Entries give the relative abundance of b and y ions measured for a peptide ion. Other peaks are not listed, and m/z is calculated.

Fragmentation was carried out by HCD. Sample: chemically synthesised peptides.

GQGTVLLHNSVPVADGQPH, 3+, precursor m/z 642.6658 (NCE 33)
156.077=24 (y1), 186.087=28 (b2), 243.109=6 (b3), 253.130=100 (y2), 344.156=3 (b4),
381.188=2 (y3), 410.701=32 (y8^2), 438.210=22 (y4), 443.225=4 (b5), 553.237=12 (y5),
624.274=48 (y6), 629.302=4 (y12^2), 669.393=2 (b7), 685.844=1 (y13^2), 723.342=15 (y7),
742.386=1 (y14^2), 806.452=4 (b8), 820.395=60 (y8), 870.955=4 (y17^2), 919.463=2 (y9),
920.495=3 (b9), 1006.495=3 (y10), 1007.527=11 (b10), 1106.595=10 (b11), 1120.538=3 (y11),
1257.597=2 (y12), 1488.781=2 (b15)

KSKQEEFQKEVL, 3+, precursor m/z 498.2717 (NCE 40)
132.102=100 (y1), 172.618=2 (b3^2), 216.134=47 (b2), 231.170=24 (y2), 301.169=2 (b5^2),
344.229=13 (b3), 365.690=3 (b6^2), 439.224=12 (b7^2), 472.288=10 (b4), 488.308=22 (y4),
503.254=12 (b8^2), 567.301=10 (b9^2), 601.330=13 (b5), 616.366=3 (y5), 631.822=25 (b10^2),
730.373=14 (b6), 763.435=7 (y6), 877.441=21 (b7), 1005.500=22 (b8)

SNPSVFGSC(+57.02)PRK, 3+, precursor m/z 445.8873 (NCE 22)
147.113=1 (y1), 202.082=18 (b2), 352.679=1 (y6^2), 400.267=1 (y3), 426.213=4 (y7^2),
475.747=3 (y8^2), 519.263=5 (y9^2), 560.297=1 (y4), 567.790=100 (y10^2), 624.811=1 (y11^2),
647.329=1 (y5), 704.351=2 (y6), 851.419=3 (y7), 950.488=1 (y8), 1037.520=1 (y9)

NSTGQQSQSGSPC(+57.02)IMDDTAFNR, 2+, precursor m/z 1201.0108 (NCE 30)
175.119=12 (y1), 202.082=10 (b2), 289.162=18 (y2), 303.130=4 (b3), 360.151=3 (b4),
436.230=25 (y3), 488.210=12 (b5), 507.267=19 (y4), 608.315=37 (y5), 616.269=17 (b6),
703.301=10 (b7), 723.342=33 (y6), 831.359=7 (b8), 838.369=33 (y7), 918.391=6 (b9),
969.409=54 (y8), 1062.445=7 (b11), 1082.494=14 (y9), 1242.524=7 (y10), 1339.577=100 (y11),
1426.609=12 (y12), 1483.630=28 (y13), 1570.662=26 (y14), 1698.721=4 (y15), 1785.753=11 (y16)

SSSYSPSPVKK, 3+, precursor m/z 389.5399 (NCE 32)
147.113=42 (y1), 175.071=48 (b2), 236.168=12 (y4^2), 262.103=3 (b3), 275.208=48 (y2),
279.684=2 (y5^2), 328.211=26 (y6^2), 371.727=17 (y7^2), 374.276=13 (y3), 425.167=4 (b4),
471.329=100 (y4), 496.774=4 (y9^2), 512.199=6 (b5), 558.361=29 (y5), 655.414=58 (y6),
742.446=51 (y7), 905.509=4 (y8)

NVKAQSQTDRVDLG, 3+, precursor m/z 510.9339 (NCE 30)
189.123=21 (y2), 214.119=29 (b2), 280.164=7 (y5^2), 314.674=7 (b6^2), 413.251=8 (b4),
541.309=16 (b5), 559.320=7 (y5), 564.791=9 (b10^2), 628.341=7 (b6), 659.341=46 (y12^2),
671.839=100 (b12^2), 674.347=31 (y6), 775.394=72 (y7), 903.453=7 (y8), 1189.581=5 (y11)

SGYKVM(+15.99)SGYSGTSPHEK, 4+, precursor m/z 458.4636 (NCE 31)
145.061=43 (b2), 147.113=11 (y1), 255.637=21 (y4^2), 276.155=15 (y2), 299.153=12 (y5^2),
308.124=11 (b3), 341.665=9 (b6^2), 349.677=9 (y6^2), 378.188=13 (y7^2), 385.181=5 (b7^2),
413.214=45 (y3), 413.692=6 (b8^2), 421.704=19 (y8^2), 436.219=5 (b4), 495.223=4 (b9^2),
503.235=7 (y9^2), 508.577=1 (y14^3), 510.267=100 (y4), 531.746=2 (y10^2), 535.287=16 (b5),
538.740=4 (b10^2), 567.250=5 (b11^2), 597.299=46 (y5), 682.323=24 (b6), 698.347=31 (y6),
755.368=59 (y7), 762.362=9 (y14^2), 769.355=6 (b7), 826.376=22 (b8), 842.400=68 (y8),
989.440=6 (b9), 1005.464=6 (y9), 1149.517=3 (y11)

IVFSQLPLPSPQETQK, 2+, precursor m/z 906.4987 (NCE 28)
147.113=3 (y1), 213.160=11 (b2), 275.171=1 (y2), 360.228=6 (b3), 376.219=1 (y3),
447.260=4 (b4), 457.733=2 (y8^2), 505.262=2 (y4), 562.801=1 (y10^2), 575.319=20 (b5),
619.343=1 (y11^2), 633.320=1 (y5), 688.403=23 (b6), 730.373=13 (y6), 785.456=3 (b7),
800.422=1 (y14^2), 817.405=2 (y7), 914.458=41 (y8), 1027.542=3 (y9), 1124.595=100 (y10),
1237.679=12 (y11), 1452.769=3 (y13), 1599.838=1 (y14)

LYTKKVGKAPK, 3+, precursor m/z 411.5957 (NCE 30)
147.113=8 (y1), 244.166=45 (y2), 250.663=2 (y5^2), 277.155=12 (b2), 300.197=3 (y6^2),
315.203=14 (y3), 364.245=7 (y7^2), 367.234=1 (b6^2), 378.202=2 (b3), 428.292=25 (y8^2),
443.298=2 (y4), 459.792=1 (b8^2), 478.816=100 (y9^2), 495.311=2 (b9^2), 500.319=27 (y5),
543.837=3 (b10^2), 560.348=99 (y10^2), 599.388=29 (y6), 634.392=1 (b5), 727.482=34 (y7),
733.461=1 (b6), 855.577=6 (y8), 918.577=1 (b8), 956.625=1 (y9), 989.614=1 (b9)

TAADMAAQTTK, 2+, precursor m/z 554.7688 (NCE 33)
147.113=11 (y1), 173.092=100 (b2), 244.129=12 (b3), 248.160=11 (y2), 349.208=27 (y3),
359.156=13 (b4), 375.694=2 (y7^2), 477.267=15 (y4), 490.197=2 (b5), 548.304=38 (y5),
561.234=2 (b6), 619.341=49 (y6), 750.381=39 (y7), 865.408=42 (y8), 936.445=71 (y9),
1007.483=7 (y10)

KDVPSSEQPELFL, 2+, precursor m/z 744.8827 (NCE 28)
279.170=100 (y2), 343.198=46 (b3), 549.259=41 (b10^2), 605.801=55 (b11^2), 618.350=48 (y5),
679.335=44 (b12^2), 871.416=78 (b8), 1097.511=62 (b10), 1210.595=93 (b11)

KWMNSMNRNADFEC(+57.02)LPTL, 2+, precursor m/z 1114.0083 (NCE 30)
233.150=16 (y2), 315.182=4 (b2), 330.202=100 (y3), 443.286=11 (y4), 446.222=3 (b3),
603.317=2 (y5), 674.798=15 (b11^2), 748.332=6 (b12^2), 778.337=2 (b6), 812.853=22 (b13^2),
892.869=55 (b14^2), 949.411=71 (b15^2), 997.937=5 (b16^2), 1048.461=14 (b17^2), 1048.482=14 (b8),
1162.524=3 (b9), 1233.562=3 (b10), 1348.589=9 (b11)

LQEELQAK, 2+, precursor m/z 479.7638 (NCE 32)
147.113=10 (y1), 218.150=23 (y2), 242.150=47 (b2), 346.208=22 (y3), 371.193=12 (b3),
423.222=2 (y7^2), 459.293=25 (y4), 500.235=9 (b4), 588.335=23 (y5), 717.378=100 (y6),
845.436=17 (y7)